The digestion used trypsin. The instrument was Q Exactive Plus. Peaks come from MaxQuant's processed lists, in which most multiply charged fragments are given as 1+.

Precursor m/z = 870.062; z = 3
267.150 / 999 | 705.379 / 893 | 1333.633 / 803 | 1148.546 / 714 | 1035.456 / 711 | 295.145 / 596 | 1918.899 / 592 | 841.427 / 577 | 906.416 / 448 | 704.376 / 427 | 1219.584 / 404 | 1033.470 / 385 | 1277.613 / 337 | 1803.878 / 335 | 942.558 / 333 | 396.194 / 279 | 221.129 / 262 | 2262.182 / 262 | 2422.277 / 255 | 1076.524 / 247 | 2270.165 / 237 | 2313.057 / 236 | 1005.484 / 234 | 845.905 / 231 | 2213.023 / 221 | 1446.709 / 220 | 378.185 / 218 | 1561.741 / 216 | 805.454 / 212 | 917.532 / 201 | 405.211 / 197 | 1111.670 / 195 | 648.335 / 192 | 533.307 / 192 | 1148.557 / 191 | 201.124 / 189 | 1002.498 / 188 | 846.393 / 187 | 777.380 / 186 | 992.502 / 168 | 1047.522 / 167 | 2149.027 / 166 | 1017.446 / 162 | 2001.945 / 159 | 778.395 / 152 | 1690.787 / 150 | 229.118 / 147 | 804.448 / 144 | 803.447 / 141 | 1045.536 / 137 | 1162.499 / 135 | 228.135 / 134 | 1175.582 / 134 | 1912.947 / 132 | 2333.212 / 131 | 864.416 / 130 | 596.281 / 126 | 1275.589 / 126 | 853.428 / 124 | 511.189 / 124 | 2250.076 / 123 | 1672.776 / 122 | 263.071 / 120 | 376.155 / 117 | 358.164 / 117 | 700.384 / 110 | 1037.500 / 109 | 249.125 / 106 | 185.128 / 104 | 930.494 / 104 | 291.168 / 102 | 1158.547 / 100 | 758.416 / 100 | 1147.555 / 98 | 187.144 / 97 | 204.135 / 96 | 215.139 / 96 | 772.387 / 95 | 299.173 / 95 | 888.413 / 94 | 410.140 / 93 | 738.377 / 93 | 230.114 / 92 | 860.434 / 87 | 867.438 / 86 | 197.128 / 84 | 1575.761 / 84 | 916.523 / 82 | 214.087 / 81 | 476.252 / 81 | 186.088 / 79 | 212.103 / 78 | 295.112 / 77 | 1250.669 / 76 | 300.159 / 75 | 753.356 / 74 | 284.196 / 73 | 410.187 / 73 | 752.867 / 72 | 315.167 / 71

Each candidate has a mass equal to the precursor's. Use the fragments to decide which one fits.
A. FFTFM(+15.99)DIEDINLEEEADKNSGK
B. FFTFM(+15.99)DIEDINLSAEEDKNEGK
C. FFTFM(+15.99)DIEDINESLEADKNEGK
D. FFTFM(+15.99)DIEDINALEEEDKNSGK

Result: D, FFTFM(+15.99)DIEDINALEEEDKNSGK. Series b and y, matched ions: 18 for A, 14 for B, 14 for C and 22 for D.

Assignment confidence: high
Ion assignments: 204.14: y2; 291.17: y3; 405.21: y4; 533.31: y5; 648.34: y6; 777.38: y7; 906.42: y8; 1035.46: y9; 1148.55: y10; 1219.58: y11; 1333.63: y12; 1446.71: y13; 1561.74: y14; 1690.79: y15; 845.91: y15(2+); 1803.88: y16; 1918.90: y17; 1033.47: y18(2+); 2213.02: y19; 295.15: b2; 396.19: b3; 1162.50: b9; 888.41: y8-H2O; 1017.45: y9-H2O; 1672.78: y15-H2O; 2001.95: y18-CH4SO; 378.19: b3-H2O; 267.15: a2; 185.13: int AL; 186.09: int NA; 201.12: int DI-CO; 221.13: int FT-CO; 228.14: int IN; 229.12: int DI; 249.13: int FT; 263.07: int M(+15.99)D; 295.11: int FM(+15.99); 299.17: int INA; 358.16: int DIE; 376.16: int M(+15.99)DI; 410.14: int FM(+15.99)D; 511.19: int TFM(+15.99)D